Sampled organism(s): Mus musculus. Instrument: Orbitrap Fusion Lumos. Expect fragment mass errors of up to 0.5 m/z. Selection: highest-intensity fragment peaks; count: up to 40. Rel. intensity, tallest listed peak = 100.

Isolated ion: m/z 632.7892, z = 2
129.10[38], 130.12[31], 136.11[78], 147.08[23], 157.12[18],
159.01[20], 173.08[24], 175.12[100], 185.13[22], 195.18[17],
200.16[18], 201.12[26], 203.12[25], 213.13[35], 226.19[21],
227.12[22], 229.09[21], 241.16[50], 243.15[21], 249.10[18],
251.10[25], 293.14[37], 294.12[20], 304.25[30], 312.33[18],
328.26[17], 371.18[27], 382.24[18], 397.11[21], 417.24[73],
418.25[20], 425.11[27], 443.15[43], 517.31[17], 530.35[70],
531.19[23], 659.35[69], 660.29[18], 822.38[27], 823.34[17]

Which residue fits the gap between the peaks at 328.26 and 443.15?
That is a gap of 114.89, so it matches aspartate (D) (residue mass 115.03).

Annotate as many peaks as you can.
[(175.12, "y_1 +R"), (304.25, "y_2 +E"), (417.24, "y_3 +L"), (530.35, "y_4 +I"), (659.35, "y_5 +E"), (822.38, "y_6 +Y"), (241.16, "b_2 +[Ammonia-loss]-QE"), (328.26, "b_3 +S"), (443.15, "b_4 +D"), (157.12, "y_1-H2O"), (425.11, "b_4-H2O"), (213.13, "a_2"), (136.11, "Y immonium"), (418.25, "y_3 isotope"), (531.19, "y_4 isotope"), (660.29, "y_5 isotope"), (823.34, "y_6 isotope")]

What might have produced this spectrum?
1) [Ammonia-loss]-QESDYEILER, probability 99%